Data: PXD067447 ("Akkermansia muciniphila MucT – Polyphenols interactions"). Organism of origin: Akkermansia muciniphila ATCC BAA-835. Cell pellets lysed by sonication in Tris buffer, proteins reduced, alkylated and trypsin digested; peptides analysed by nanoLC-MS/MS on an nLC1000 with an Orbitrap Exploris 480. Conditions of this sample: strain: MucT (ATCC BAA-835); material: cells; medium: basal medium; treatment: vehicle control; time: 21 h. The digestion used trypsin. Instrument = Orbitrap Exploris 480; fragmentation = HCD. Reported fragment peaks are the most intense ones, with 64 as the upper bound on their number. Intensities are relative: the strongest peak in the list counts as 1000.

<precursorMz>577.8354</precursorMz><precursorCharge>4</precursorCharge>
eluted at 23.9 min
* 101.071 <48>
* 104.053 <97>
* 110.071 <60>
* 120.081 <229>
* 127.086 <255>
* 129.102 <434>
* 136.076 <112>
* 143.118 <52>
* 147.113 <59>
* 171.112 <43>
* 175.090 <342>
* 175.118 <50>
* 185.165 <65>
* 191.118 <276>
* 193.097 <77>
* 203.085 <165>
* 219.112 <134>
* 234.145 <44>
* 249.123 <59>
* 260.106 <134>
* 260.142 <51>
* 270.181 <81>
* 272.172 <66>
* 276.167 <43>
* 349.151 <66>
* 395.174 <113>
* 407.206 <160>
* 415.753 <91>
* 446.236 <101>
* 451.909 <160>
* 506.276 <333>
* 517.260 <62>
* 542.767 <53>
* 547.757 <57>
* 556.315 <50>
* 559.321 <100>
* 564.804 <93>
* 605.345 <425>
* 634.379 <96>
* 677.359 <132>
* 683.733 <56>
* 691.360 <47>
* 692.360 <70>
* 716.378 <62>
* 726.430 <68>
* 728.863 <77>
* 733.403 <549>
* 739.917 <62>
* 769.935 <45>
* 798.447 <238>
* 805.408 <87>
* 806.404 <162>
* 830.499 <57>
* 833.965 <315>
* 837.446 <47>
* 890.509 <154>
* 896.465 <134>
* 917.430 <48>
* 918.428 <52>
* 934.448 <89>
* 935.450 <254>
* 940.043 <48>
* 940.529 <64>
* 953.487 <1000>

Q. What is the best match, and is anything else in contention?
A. MKGIVLAGGSGTRLHPVTLSVSK (99%)

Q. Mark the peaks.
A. [(104.053, "immonium M"), (110.071, "immonium H"), (129.102, "y1-H2O"), (147.113, "y1"), (234.145, "y2"), (260.142, "b2"), (415.753, "y8 2+"), (556.315, "y17 3+"), (634.379, "y6"), (683.733, "y21 3+"), (726.430, "y22 3+"), (739.917, "b15 2+"), (769.935, "y15 2+"), (798.447, "y16 2+"), (830.499, "y8"), (833.965, "y17 2+"), (890.509, "y18 2+"), (940.043, "y19 2+")]
Another precursor seems to contribute: AMGYQVVMTR (2+), giving y1 175.118, b2 203.085, b3 260.106, y2 276.167, y3 407.206, y4 506.276, y5 605.345, y6 733.403, y7 896.465, y8 953.487